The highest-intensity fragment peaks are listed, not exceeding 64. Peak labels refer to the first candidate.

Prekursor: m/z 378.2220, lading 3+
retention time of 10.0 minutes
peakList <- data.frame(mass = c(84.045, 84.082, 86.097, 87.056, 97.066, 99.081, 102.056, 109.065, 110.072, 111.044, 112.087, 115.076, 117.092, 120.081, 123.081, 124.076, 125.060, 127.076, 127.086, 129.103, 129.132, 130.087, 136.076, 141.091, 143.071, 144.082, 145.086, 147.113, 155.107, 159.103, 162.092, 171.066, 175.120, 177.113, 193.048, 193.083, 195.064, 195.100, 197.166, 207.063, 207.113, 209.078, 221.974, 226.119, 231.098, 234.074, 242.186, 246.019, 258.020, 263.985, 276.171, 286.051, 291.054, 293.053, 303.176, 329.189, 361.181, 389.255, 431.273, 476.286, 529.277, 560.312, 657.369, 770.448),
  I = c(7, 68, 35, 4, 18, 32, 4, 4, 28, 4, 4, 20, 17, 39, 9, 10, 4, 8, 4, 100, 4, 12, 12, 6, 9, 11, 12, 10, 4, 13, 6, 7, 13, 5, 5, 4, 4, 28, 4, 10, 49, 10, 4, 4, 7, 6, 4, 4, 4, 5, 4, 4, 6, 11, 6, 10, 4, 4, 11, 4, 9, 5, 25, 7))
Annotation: 147.11 y1; 431.27 y3; 560.31 y4; 657.37 y5; 329.19 y5++; 770.45 y6; 476.29 b4; 129.10 y1-H2O; 130.09 y1-NH3; 207.11 a2; 389.26 FKL internal; 84.05 immonium E-H2O; 84.08 immonium K-NH3; 86.10 immonium L/I; 102.06 immonium E; 112.09 immonium R-NH3; 120.08 immonium F
Proposed sequence: SFKLPEQRK (almost certain, 99%)
Mods: none; Molecular formula: C51H85N15O14; Mass error: +3.6 ppm; Explained intensity: 49%; Cleavages seen: 5 of 8; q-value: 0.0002; From protein: Putative periplasmic serine endoprotease DegP-like (htrA, A0A0K2GGK4); Residues: 305-313; Observed mass: 1131.644 Da; Residues the ladder does not order: S1-K3, Q7-R8

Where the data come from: Source organism: Nitrospira moscoviensis. The sample: strain: M-1; genome: NZ_CP011801.1; material: cells; medium: NOB mineral salts medium with nitrite; setting: membrane bioreactor, steady state; extract: membrane protein fraction (DDM solubilised). The digesting enzyme was trypsin. Spectra were acquired on Q Exactive.